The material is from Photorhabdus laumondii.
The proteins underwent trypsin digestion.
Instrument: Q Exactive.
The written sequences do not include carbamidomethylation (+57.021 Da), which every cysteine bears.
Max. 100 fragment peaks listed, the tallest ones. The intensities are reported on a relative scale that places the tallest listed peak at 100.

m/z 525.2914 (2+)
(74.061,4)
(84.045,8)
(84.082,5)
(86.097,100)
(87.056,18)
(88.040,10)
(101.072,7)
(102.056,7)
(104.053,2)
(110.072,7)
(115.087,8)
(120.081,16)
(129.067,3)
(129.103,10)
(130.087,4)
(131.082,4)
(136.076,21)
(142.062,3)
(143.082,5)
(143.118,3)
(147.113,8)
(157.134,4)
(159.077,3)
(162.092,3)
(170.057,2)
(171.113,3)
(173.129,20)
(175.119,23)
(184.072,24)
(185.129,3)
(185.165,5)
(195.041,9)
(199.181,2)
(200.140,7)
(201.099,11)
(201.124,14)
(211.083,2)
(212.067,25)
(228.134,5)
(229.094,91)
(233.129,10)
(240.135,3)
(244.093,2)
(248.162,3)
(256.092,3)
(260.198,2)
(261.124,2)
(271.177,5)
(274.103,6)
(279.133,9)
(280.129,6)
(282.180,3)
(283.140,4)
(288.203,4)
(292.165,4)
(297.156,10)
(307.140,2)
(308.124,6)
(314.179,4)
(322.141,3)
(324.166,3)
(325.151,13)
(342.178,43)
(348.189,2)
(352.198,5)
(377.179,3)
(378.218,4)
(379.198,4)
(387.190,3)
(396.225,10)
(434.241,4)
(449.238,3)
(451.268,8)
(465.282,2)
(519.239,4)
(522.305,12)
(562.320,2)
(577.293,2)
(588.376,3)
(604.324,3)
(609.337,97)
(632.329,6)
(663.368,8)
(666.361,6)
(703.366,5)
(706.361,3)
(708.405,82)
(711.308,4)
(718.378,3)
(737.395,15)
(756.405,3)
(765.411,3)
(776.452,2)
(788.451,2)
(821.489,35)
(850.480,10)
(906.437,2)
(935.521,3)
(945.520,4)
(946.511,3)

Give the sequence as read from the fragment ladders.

The precursor ion (m/z 525.2914, charge 2+) has a neutral mass of 1048.568 Da.

Reading the y ions from the C-terminus, with water plus a proton (19.018) as the start:
y1 175.119: +156.101 = R
y2 288.203: +113.084 = L/I
y3 451.268: +163.065 = Y
y4 522.305: +71.037 = A
y5 609.337: +87.032 = S
y6 708.405: +99.068 = V
y7 821.489: +113.084 = L/I
How far from the last y ion to MH+? 228.09 = a gap that may be M + P, or N + N (this step gives no order)

b ions read from the N-terminal end; the starting point is a proton (1.007):
b2 229.094: +228.087 = a gap that may be M + P, or N + N (this step gives no order)
b3 342.178: +113.084 = L/I

Reading, N- to C-terminus: (228.087 Da)LVSAYLR (unresolved stretches are given as masses). Any L could be I.

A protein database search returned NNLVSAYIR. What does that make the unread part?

- NN: calculated 228.086, observed 228.087
Peptide mass: 1048.567 Da (calculated).

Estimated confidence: 99%
Peak labels: Imm-L/I 86.097, a1 87.056, internal SA-CO 131.082, Imm-Y 136.076, internal SA 159.077, y1 175.119, internal NL-CO 200.140, a2 201.099, b2-H2O 211.083, b2-NH3 212.067, internal NL 228.134, b2 229.094, y2-NH3 271.177, y2 288.203, a3 314.179, internal SAY 322.141, b3-H2O 324.166, b3-NH3 325.151, b3 342.178, internal AYI 348.189, y3-NH3 434.241, y3 451.268, y4 522.305, y5 609.337, y6 708.405, y7 821.489